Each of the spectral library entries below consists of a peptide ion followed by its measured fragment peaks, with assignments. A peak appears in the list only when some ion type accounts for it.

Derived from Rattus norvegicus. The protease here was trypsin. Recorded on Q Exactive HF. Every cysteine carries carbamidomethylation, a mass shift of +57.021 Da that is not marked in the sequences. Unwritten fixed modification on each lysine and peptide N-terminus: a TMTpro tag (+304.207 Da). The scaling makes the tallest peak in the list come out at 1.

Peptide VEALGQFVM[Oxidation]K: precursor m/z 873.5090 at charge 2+
[120.081,0.28] <immonium F>,[305.215,0.79] <tag ion>,
[376.288,0.46] <a1>,[404.283,0.87] <b1>,
[451.320,1.00] <y1>,[533.324,0.61] <b2>,
[534.357,0.49] <y2-CH4SO>,[598.355,0.25] <y2>,
[604.362,0.70] <b3>,[633.427,0.28] <y3-CH4SO>,
[717.447,0.72] <b4>,[774.474,0.46] <b5>,
[780.494,0.34] <y4-CH4SO>,[844.493,0.21] <y4>,
[902.527,0.79] <b6>,[965.578,0.54] <y6-CH4SO>,
[1021.601,0.28] <a7>,[1029.573,0.29] <y6>,
[1049.595,0.69] <b7>,[1078.659,0.24] <y7-CH4SO>,
[1149.692,0.23] <y8-CH4SO>,[1231.702,0.20] <b9-CH4SO>,
[1278.743,0.28] <y9-CH4SO>
Confidence: firm, 99%

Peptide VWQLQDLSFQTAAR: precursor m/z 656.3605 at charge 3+
[120.081,0.13] <immonium F>,[158.092,0.03] <y1-NH3>,
[159.092,0.21] <immonium W>,[175.119,0.15] <y1>,
[201.123,0.05] <internal-LS>,[229.130,0.03] <y2-NH3>,
[242.150,0.06] <internal-QL>,[244.093,0.09] <internal-QD>,
[246.156,0.04] <y2>,[276.134,0.03] <internal-FQ>,
[305.214,0.06] <tag ion>,[315.146,0.06] <internal-WQ>,
[317.193,0.05] <y3>,[357.177,0.08] <internal-LQD>,
[376.288,0.11] <a1>,[404.283,0.71] <b1>,
[418.241,0.13] <y4>,[529.270,0.04] <y5-NH3>,
[546.300,0.16] <y5>,[562.369,0.07] <a2>,
[590.362,0.64] <b2>,[690.426,0.12] <a3>,
[693.368,0.33] <y6>,[718.421,1.00] <b3>,
[763.377,0.03] <y7-NH3>,[780.400,0.72] <y7>,
[803.510,0.04] <a4>,[814.482,0.04] <b4-NH3>,
[831.505,0.27] <b4>,[875.469,0.03] <y8-H2O>,
[893.484,0.38] <y8>,[959.564,0.04] <b5>,
[1008.511,0.61] <y9>,[1057.565,0.03] <b6-NH3>,
[1074.592,0.15] <b6>,[1118.559,0.06] <y10-H2O>,
[1119.546,0.12] <y10-NH3>,[1136.570,0.30] <y10>,
[1249.654,0.11] <y11>
Confidence: firm, 99%

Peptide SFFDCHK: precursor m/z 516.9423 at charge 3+
[110.071,1.00] <immonium H>,[120.081,0.51] <immonium F>,
[263.103,0.03] <internal-FD>,[270.102,0.04] <internal-CH-CO>,
[298.097,0.09] <internal-CH>,[305.215,0.22] <tag ion>,
[392.247,0.20] <b1>,[451.320,0.69] <y1>,
[511.320,0.08] <a2>,[521.304,0.05] <b2-H2O>,
[539.315,0.32] <b2>,[588.379,0.47] <y2>,
[658.389,0.06] <a3>,[686.383,0.12] <b3>,
[731.382,0.06] <y3-NH3>,[748.409,0.20] <y3>,
[801.410,0.60] <b4>,[863.436,0.09] <y4>,
[933.446,0.14] <a5>,[961.443,0.13] <b5>,
[1010.505,0.07] <y5>,[1157.577,0.04] <y6>,
[1548.812,0.06] <parent>
Confidence: firm, 99%

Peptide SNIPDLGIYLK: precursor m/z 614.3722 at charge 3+
[136.076,0.55] <immonium Y>,[213.087,0.25] <internal-PD>,
[305.215,0.21] <tag ion>,[326.171,0.08] <internal-IPD>,
[383.193,0.13] <internal-PDLG>,[451.320,1.00] <y1>,
[506.289,0.35] <b2>,[564.404,0.59] <y2>,
[591.379,0.22] <a3>,[619.374,0.96] <b3>,
[727.468,0.58] <y3>,[831.453,0.61] <b5>,
[897.574,0.07] <y5>,[944.539,0.14] <b6>,
[1001.559,0.77] <b7>,[1114.645,0.09] <b8>
Confidence: firm, 99%

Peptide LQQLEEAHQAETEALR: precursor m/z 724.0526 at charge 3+
[110.071,0.80] <immonium H>,[175.119,0.24] <y1>,
[181.108,0.04] <internal-AH-CO>,[209.103,0.07] <internal-AH>,
[243.134,0.05] <internal-LE>,[257.124,0.04] <internal-QQ>,
[259.092,0.05] <internal-EE>,[266.125,0.08] <internal-HQ>,
[271.175,0.06] <y2-NH3>,[305.214,0.05] <tag ion>,
[359.240,0.14] <y3>,[418.298,0.24] <b1>,
[488.282,0.04] <y4>,[546.357,0.31] <b2>,
[589.330,0.22] <y5>,[646.421,0.05] <a3>,
[674.415,0.73] <b3>,[718.048,0.06] <parent-H2O 3+>,
[759.505,0.04] <a4>,[787.499,0.41] <b4>,
[789.409,1.00] <y7>,[899.456,0.15] <y8-H2O>,
[900.443,0.21] <y8-NH3>,[916.541,0.38] <b5>,
[917.469,0.94] <y8>,[1017.592,0.05] <a6>,
[1045.585,0.44] <b6>,[1054.527,0.83] <y9>,
[1088.629,0.04] <a7>,[1116.622,0.52] <b7>,
[1125.564,0.38] <y10>,[1225.684,0.10] <a8>,
[1236.591,0.08] <y11-H2O>,[1253.681,0.15] <b8>,
[1254.606,0.27] <y11>,[1353.744,0.04] <a9>,
[1365.634,0.08] <y12-H2O>,[1381.739,0.20] <b9>,
[1383.650,0.30] <y12>,[1452.777,0.09] <b10>,
[1496.733,0.18] <y13>,[1607.768,0.07] <y14-NH3>,
[1624.795,0.07] <y14>,[1664.857,0.07] <b12-H2O>,
[1682.868,0.05] <b12>,[1735.827,0.12] <y15-NH3>,
[1752.851,0.09] <y15>,[1811.909,0.07] <b13>,
[1882.947,0.05] <b14>,[2170.138,0.76] <parent>
Confidence: firm, 99%

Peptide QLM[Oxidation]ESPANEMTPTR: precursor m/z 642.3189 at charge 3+
[175.119,0.15] <y1>,[283.140,0.08] <internal-PAN>,
[305.215,0.19] <tag ion>,[356.193,0.11] <y3-NH3>,
[373.220,0.19] <y3>,[405.278,0.07] <a1>,
[412.183,0.09] <internal-PANE>,[433.273,0.75] <b1>,
[474.267,0.13] <y4>,[518.362,0.08] <a2>,
[546.358,1.00] <b2>,[605.306,0.25] <y5>,
[629.395,0.12] <b3-CH4SO>,[693.392,0.38] <b3>,
[734.350,0.07] <y6>,[758.437,0.23] <b4-CH4SO>,
[822.436,0.09] <b4>,[823.437,0.09] <b4 iso1>,
[845.471,0.12] <b5-CH4SO>,[848.392,0.13] <y7>,
[919.430,0.07] <y8>
Confidence: firm, 99%